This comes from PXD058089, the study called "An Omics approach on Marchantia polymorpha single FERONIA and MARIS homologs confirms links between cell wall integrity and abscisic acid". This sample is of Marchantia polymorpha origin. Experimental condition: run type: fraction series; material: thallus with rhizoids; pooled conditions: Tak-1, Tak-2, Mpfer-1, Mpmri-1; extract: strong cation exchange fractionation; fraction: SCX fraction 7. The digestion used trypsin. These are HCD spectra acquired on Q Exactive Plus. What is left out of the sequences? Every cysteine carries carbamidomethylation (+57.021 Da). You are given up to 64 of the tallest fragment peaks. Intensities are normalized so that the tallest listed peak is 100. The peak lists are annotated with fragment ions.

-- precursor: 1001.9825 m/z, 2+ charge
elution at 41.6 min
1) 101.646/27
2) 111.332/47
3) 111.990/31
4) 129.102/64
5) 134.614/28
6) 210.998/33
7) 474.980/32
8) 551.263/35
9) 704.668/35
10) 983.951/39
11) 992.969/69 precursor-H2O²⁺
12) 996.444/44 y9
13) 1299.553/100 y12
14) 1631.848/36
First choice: KVLESFSSENDTTTTSTR
Estimated confidence: 60%
Also possible: -
Measured neutral mass: 2001.950 Da